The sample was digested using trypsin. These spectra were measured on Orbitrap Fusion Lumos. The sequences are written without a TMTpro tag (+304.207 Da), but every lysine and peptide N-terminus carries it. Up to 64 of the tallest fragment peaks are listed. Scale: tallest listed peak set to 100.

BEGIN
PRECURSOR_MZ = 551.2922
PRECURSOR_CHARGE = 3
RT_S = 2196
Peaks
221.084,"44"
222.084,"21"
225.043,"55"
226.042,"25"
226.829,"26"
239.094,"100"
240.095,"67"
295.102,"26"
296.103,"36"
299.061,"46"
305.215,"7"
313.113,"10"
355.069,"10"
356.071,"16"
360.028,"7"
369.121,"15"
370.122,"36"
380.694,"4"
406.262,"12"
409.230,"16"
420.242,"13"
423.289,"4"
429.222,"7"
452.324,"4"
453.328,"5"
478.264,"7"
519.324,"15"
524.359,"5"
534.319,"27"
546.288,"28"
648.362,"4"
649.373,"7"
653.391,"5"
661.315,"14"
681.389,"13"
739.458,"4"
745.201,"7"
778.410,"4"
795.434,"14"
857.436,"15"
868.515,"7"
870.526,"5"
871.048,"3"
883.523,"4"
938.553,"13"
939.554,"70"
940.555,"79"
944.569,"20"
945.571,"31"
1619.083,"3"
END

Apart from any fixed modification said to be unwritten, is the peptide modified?
The answer is no.

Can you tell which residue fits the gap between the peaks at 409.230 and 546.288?
Delta = 137.058; match: histidine (H) (residue mass 137.059).

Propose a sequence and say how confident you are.
TQFNPVDHPHR (almost certain, 99%)

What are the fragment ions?
409.230 (y3 +PHR), 546.288 (y4 +H), 661.315 (y5 +D), 380.694 (y6++ +V), 857.436 (y7 +P), 429.222 (y7++), 406.262 (b1 +T), 534.319 (b2 +Q), 681.389 (b3 +F), 795.434 (b4 +N), 778.410 (b4-NH3), 653.391 (a3), 305.215 (tag ion)

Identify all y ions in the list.
y3, y4, y5, y6 and y7.

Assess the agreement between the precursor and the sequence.
The calculated m/z comes out at 551.2923, for an error of -0.2 ppm.